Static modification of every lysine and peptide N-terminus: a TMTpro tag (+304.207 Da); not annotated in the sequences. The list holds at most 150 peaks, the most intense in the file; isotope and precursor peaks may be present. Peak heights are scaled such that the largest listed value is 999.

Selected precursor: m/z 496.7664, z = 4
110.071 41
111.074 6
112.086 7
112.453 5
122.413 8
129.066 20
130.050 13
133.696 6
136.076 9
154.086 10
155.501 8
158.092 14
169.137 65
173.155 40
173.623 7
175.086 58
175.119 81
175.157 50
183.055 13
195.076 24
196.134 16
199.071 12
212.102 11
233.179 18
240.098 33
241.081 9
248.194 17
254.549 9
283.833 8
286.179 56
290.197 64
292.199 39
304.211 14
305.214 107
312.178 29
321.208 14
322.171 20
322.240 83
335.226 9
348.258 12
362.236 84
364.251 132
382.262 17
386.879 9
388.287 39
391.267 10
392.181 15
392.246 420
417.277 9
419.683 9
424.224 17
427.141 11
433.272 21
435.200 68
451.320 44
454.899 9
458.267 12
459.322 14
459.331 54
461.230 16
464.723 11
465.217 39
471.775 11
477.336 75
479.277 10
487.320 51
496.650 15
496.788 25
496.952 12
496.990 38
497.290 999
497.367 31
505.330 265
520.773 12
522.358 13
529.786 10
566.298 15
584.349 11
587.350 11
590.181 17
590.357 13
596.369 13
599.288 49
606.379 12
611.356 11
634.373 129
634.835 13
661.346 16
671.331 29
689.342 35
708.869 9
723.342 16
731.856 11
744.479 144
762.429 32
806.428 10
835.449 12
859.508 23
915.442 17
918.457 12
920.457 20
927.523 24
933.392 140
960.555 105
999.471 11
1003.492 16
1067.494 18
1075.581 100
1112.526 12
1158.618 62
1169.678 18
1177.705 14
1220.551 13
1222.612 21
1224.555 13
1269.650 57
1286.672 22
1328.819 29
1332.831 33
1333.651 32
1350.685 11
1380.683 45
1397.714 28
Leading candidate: SIEQM[Oxidation]DTDHKR, probability 99%
Bonds covered: 10 of 10; Species: Mus musculus; Measured neutral mass: 1983.036 Da
Assignments: [(175.119, "y1"), (304.211, "y2^2+"), (744.479, "y3"), (859.508, "y4"), (960.555, "y5"), (1075.581, "y6"), (1222.612, "y7"), (1350.685, "y8"), (392.246, "b1"), (505.330, "b2"), (634.373, "b3"), (762.429, "b4"), (158.092, "y1-NH3"), (471.775, "y5-H2O^2+"), (529.786, "y6-NH3^2+"), (1158.618, "y7-CH4SO"), (1286.672, "y8-CH4SO"), (1333.651, "y8-NH3"), (731.856, "y9-NH3^2+"), (487.320, "b2-H2O"), (364.251, "a1"), (477.336, "a2"), (606.379, "a3"), (110.071, "imm H"), (112.086, "imm R-NH3"), (305.214, "whole tag"), (111.074, "imm H M+1")]

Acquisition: The sample derives from Mus musculus. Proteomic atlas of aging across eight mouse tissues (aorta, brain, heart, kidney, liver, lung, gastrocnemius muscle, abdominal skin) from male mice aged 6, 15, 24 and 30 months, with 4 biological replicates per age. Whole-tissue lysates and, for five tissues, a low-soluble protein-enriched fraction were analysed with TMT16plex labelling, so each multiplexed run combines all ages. Sample conditions: strain: C57BL/6J; genotype: wild type; mixed in run: ages 6, 15, 24 and 30 months. Proteins were digested with trypsin. Source instrument: Orbitrap Fusion Lumos.